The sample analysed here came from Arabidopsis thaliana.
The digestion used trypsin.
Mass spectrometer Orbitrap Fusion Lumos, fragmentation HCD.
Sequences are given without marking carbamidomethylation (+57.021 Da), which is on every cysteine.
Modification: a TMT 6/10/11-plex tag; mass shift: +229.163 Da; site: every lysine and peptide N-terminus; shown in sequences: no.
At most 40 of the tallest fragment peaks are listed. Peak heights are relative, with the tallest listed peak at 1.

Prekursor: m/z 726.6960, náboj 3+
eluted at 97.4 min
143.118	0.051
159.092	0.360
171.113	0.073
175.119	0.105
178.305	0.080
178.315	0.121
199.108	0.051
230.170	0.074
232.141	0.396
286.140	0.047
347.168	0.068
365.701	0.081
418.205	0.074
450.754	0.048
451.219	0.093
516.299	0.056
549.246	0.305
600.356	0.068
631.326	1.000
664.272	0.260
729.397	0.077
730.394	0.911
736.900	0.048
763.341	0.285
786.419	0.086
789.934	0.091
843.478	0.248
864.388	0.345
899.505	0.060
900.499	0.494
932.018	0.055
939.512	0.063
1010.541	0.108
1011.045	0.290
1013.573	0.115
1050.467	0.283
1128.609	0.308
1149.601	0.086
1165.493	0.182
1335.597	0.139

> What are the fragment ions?
143.118 (internal-IG-CO), 159.092 (W immonium), 171.113 (internal-IG), 175.119 (y1), 230.170 (whole tag), 232.141 (y2), 286.140 (internal-ADV), 347.168 (y3), 418.205 (y4), 516.299 (b4), 549.246 (y5), 631.326 (b5), 664.272 (y6), 730.394 (b6), 763.341 (y7), 843.478 (b7), 864.388 (y8), 900.499 (b8), 1050.467 (y9), 1128.609 (b10), 1165.493 (y10), 1335.597 (y12)

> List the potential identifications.
- GTGADVIGLDWTVDMADGR (near certain)

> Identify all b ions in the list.
b4, b5, b6, b7, b8 and b10.